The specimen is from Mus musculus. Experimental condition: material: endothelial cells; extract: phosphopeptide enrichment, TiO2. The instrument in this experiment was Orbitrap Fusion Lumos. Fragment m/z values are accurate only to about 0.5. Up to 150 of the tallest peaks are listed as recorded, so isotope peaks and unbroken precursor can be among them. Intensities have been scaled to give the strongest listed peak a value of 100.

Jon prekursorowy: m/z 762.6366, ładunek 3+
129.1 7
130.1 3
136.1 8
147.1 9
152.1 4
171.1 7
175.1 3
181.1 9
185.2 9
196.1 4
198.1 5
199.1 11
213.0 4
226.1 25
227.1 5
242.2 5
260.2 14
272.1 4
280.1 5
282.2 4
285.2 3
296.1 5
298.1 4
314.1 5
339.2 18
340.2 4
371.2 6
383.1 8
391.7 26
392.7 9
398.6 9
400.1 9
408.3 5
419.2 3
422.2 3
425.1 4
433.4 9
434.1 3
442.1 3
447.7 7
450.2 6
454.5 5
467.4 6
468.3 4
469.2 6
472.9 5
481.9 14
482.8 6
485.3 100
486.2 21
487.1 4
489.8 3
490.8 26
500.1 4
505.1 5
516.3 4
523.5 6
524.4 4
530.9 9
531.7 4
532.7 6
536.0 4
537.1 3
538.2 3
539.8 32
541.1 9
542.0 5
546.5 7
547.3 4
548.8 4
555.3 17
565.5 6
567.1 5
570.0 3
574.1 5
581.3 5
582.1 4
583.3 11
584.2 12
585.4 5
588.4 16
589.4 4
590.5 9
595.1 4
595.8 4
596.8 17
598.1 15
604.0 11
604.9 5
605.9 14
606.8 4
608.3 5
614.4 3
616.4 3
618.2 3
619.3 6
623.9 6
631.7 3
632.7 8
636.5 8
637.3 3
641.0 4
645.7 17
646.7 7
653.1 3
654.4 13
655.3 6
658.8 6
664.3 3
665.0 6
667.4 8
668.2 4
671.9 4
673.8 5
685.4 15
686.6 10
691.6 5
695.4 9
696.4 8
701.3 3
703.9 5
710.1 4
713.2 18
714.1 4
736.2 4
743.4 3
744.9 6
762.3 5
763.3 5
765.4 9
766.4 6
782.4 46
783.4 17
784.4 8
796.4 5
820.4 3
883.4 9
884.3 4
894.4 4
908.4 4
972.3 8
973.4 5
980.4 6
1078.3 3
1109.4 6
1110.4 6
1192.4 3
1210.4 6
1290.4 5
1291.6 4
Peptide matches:
1) KRDS(ph)ES(ph)ES(ph)DETPTVPQLK, likely, 65%
2) KRDS(ph)ES(ph)ESDET(ph)PTVPQLK, long shot, 25%
3) KRDS(ph)ESES(ph)DET(ph)PTVPQLK, long shot, 5%
Taxon: Mus musculus
Interpreted peaks (top candidate):
  147.1 y1
  260.2 y2
  285.2 b2
  391.7 y7^2
  400.1 b3
  447.7 b7-H3PO4^2
  485.3 y4
  486.2 y4 isotope
  555.3 y10-H2O^2
  584.2 y5
  585.4 y5 isotope
  667.4 y6-H2O
  685.4 y6
  765.4 b6-H3PO4 or y7-NH3
  782.4 y7
  783.4 y7 isotope
  883.4 y8
  884.3 y8 isotope
  894.4 b7-H3PO4